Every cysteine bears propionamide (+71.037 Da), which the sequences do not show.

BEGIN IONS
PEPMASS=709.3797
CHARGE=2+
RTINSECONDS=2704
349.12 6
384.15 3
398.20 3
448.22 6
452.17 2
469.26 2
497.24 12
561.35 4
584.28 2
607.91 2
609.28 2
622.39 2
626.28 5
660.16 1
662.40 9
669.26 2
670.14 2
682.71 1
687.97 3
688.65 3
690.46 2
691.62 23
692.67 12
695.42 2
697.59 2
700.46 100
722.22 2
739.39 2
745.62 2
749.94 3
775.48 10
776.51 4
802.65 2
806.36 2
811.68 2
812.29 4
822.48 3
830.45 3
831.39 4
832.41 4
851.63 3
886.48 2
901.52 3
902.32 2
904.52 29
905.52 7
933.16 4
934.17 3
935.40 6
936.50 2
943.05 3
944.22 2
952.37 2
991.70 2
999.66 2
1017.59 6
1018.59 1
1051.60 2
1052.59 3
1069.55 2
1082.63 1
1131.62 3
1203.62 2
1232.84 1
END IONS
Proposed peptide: QGTNIELTIVSDK
Confidence: 99%
Formula: C60H104N16O23
Calculated mass: 1416.7460 Da
Precursor error: -0.8 ppm
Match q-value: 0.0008
Observed mass: 1416.745 Da
Residues whose order the peaks leave open: Q1-T3, S11-K13
Peak identities:
349.12  y_3
384.15  b_4-NH3
448.22  y_4
497.24  b_5-NH3
561.35  y_5
626.28  b_6-NH3
662.40  y_6
700.46  precursor-H2O^2
739.39  b_7-NH3
775.48  y_7
776.51  y_7 M+1
886.48  y_8-H2O
904.52  y_8
905.52  y_8 M+1
999.66  y_9-H2O
1017.59  y_9
1018.59  y_9 M+1
1052.59  b_10-NH3
1131.62  y_10

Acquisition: Experimental condition: run type: fraction series; organism: Methanosaeta and Candidatus Velamenicoccus archaeovorus (enrichment culture); material: cells; medium: methanogenic medium with limonene as carbon source; extract: 10 000 S pellet (10kS cells); fraction: gel slice 10. Enzyme: trypsin. Data were collected with CID fragmentation on LTQ Orbitrap Velos. Fragment masses are of low resolution, good to about 0.5 m/z.